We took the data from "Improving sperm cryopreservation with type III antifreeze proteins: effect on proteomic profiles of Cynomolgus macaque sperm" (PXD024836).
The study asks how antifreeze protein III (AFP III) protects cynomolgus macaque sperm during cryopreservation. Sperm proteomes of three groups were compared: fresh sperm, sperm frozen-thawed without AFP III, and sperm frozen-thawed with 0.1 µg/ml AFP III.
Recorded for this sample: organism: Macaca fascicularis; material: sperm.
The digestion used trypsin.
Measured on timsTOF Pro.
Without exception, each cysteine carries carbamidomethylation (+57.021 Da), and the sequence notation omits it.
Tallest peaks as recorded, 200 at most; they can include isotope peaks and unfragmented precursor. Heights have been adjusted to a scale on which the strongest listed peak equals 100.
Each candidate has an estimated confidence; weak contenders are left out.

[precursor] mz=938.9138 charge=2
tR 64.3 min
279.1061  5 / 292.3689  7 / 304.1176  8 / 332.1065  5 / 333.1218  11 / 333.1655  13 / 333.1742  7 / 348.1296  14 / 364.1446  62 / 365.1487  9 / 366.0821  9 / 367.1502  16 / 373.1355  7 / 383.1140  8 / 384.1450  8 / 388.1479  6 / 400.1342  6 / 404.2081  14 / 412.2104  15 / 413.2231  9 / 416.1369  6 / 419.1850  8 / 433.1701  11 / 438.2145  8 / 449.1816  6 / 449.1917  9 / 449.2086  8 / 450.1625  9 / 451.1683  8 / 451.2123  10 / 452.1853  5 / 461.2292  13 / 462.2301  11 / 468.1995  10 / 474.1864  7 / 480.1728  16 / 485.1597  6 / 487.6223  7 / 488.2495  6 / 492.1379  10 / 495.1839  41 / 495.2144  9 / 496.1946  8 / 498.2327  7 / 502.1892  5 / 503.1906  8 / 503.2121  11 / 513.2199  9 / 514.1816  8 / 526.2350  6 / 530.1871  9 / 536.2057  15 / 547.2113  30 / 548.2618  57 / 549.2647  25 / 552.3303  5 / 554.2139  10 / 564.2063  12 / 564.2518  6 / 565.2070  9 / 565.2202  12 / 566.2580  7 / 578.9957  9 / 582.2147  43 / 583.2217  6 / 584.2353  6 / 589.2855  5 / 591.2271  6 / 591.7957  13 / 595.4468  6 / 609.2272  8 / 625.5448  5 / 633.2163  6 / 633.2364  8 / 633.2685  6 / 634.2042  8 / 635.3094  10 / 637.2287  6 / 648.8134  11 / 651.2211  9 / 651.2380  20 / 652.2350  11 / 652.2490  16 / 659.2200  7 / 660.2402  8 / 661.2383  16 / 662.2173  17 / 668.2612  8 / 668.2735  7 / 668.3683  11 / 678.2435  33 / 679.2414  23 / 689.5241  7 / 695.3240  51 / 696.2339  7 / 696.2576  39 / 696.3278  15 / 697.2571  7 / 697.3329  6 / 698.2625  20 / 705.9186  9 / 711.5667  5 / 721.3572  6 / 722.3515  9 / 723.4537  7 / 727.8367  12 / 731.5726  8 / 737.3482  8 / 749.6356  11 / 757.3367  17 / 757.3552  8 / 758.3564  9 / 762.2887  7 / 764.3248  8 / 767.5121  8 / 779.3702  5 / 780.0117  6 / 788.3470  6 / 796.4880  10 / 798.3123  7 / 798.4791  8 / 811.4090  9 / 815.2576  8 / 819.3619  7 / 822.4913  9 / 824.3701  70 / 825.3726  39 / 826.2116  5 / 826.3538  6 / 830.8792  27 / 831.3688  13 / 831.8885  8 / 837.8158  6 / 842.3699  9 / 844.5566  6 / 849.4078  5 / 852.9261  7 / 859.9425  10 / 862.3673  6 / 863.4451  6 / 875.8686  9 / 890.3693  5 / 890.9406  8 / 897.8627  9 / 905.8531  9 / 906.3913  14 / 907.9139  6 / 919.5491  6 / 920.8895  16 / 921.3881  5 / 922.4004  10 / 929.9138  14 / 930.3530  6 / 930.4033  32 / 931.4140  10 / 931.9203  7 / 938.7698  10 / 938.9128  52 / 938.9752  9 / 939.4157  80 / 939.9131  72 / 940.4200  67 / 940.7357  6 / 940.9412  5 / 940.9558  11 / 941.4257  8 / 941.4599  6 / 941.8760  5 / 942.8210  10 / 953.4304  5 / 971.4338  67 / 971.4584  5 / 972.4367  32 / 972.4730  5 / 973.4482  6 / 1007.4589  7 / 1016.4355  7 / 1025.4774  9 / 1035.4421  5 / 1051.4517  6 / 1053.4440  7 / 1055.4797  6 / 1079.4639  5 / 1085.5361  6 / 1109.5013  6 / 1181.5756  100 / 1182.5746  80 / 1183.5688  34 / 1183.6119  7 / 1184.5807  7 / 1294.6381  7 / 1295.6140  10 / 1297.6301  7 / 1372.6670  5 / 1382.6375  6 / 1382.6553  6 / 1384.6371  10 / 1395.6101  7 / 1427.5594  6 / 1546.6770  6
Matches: {"SEFMSNPIFEFSGADAK": "firm, 99%"}
Modifications: none
Elemental formula: C84H121N19O28S
Theoretical neutral mass: 1875.8349 Da
Share of listed intensity explained: 50%
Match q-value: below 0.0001
Observed mass: 1875.813 Da
Order not shown by the fragments: S1-E2, P7-I8, D15-K17
Identified fragments: y3 at 333.1742; b3 at 364.1446; b3 M+1 at 365.1487; y4 at 404.2081; y5 at 461.2292; b4 at 495.1839; y6 at 548.2618; y6 M+1 at 549.2647; b5-H2O at 564.2063; b5 at 582.2147; b5 M+1 at 583.2217; a6 at 668.2612; b6-H2O at 678.2435; b6-H2O M+1 at 679.2414; y7 at 695.3240; b6 at 696.2576; y7 M+1 at 696.3278; b6 M+1 at 697.2571; y7 M+2 at 697.3329; y14++ at 757.3367; y8 at 824.3701; y8 M+1 at 825.3726; y15++ at 830.8792; b8 at 906.3913; precursor-H2O++ at 929.9138; precursor-NH3++ at 930.4033; precursor++ at 938.9128; precursor++ M+1 at 939.4157; precursor++ M+2 at 939.9131; precursor++ M+3 at 940.4200; y9-H2O at 953.4304; y9 at 971.4338; y9 M+1 at 972.4367; y9 M+2 at 973.4482; b9-H2O at 1035.4421; b9 at 1053.4440; y11 at 1181.5756; y11 M+1 at 1182.5746; y11 M+2 at 1183.5688; y11 M+3 at 1184.5807; y12 at 1295.6140; y13 at 1382.6375